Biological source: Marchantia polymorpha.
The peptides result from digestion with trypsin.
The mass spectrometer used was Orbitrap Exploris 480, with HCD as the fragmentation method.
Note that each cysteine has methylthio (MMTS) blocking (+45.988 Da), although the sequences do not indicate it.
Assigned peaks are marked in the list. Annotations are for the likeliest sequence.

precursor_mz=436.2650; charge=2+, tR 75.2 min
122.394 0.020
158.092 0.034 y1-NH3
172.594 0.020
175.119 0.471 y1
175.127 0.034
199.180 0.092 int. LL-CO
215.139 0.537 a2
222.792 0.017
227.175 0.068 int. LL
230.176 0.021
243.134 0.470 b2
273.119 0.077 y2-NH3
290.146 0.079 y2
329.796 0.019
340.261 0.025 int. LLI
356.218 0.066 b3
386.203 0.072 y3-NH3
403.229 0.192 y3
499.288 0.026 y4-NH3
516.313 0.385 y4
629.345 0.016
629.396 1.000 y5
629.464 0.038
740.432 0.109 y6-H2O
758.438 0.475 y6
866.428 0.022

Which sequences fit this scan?
IELLIDR [99%]

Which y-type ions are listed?
y1, y2, y3, y4, y5 and y6.

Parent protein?
Acetyl-coenzyme A carboxylase carboxyl transferase subunit beta, chloroplastic (accD, P12217), residues 85 to 91.

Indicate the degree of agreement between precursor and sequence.
By calculation the m/z is 436.2660, which means an error of -2.3 ppm.

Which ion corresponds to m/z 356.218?
m/z 356.218 is b3: the first 3 residues (IEL), charge 1+.